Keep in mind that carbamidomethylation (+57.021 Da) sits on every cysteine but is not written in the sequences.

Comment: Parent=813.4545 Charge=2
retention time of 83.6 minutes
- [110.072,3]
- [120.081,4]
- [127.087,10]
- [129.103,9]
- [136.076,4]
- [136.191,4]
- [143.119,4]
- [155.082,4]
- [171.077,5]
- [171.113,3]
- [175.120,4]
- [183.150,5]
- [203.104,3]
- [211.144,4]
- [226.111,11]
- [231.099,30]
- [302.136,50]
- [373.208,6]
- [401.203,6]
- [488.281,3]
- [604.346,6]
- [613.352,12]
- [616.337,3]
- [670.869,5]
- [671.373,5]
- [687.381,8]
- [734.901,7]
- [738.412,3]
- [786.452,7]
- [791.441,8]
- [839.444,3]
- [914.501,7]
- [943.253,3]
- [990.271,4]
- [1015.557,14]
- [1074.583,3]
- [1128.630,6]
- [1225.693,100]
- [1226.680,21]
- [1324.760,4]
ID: TEAVPLTQVAQEALR, 99%
Modified residues: none
Error: +9.8 ppm
Matched intensity: 71%
Stretches of unproven order: T1-E2, E12-L14
Annotated peaks: 143.12 [internal AV-CO]; 171.11 [internal AV]; 175.12 [y1]; 183.15 [internal PL-CO]; 203.10 [a2]; 211.14 [internal PL]; 231.10 [b2]; 302.14 [b3]; 373.21 [a4]; 401.20 [b4]; 488.28 [y4]; 604.35 [y11-H2O++]; 613.35 [y11++]; 616.34 [y5]; 687.38 [y6]; 786.45 [y7]; 914.50 [y8]; 1015.56 [y9]; 1128.63 [y10]; 1225.69 [y11]; 1324.76 [y12]

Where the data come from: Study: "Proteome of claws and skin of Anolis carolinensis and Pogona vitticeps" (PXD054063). Organisms in this study: Anolis carolinensis and Pogona vitticeps. Conditions of this sample: material: back skin. Digestion was done with trypsin. Setup: Orbitrap Exploris 480, HCD.